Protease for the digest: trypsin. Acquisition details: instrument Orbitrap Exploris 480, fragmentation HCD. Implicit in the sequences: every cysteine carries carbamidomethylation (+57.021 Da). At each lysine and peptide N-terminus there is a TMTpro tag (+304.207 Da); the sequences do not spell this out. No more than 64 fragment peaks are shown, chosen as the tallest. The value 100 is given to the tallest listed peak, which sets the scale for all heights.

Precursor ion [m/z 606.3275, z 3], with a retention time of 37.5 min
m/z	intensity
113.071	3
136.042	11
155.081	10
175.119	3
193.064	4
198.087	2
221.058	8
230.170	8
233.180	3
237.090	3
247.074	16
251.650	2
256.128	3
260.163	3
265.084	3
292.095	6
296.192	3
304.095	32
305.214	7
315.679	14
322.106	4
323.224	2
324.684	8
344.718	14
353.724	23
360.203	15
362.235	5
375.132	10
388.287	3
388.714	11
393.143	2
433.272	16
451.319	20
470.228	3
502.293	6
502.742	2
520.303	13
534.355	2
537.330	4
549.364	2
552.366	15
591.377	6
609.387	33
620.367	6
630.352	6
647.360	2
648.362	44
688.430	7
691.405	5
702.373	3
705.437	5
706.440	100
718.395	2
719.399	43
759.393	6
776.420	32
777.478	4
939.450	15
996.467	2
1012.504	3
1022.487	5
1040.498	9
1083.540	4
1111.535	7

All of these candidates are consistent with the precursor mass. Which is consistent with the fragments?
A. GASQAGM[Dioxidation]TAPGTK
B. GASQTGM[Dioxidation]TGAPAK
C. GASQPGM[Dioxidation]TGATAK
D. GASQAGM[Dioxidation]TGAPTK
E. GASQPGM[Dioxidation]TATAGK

Candidate A. b and y ions matched in the spectrum: 15 for A, 5 for B, 5 for C, 11 for D and 5 for E.

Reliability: probable
Matched peaks:
internal PG 155.081
internal GM[Dioxidation]-CO 193.064
internal GM[Dioxidation] 221.058
internal M[Dioxidation]T-CO 237.090
internal M[Dioxidation]T-H2O 247.074
internal PGT 256.128
internal M[Dioxidation]T 265.084
internal AGM[Dioxidation] 292.095
y3-H2O 2+ 296.192
internal GM[Dioxidation]T-H2O 304.095
tag ion 305.214
internal GM[Dioxidation]T 322.106
y4-H2O 2+ 344.718
y4 2+ 353.724
b1 362.235
internal AGM[Dioxidation]T 393.143
b2 433.272
y1 451.319
b3-H2O 502.293
b3 520.303
y2-H2O 534.355
y2 552.366
y3-H2O 591.377
y3 609.387
a4 620.367
b4-H2O 630.352
b4 648.362
y4-H2O 688.430
a5 691.405
b5-NH3 702.373
y4 706.440
b5 719.399
b6-NH3 759.393
b6 776.420
y5 777.478
b7 939.450
a8 1012.504
b8-H2O 1022.487
b8 1040.498
a9 1083.540
b9 1111.535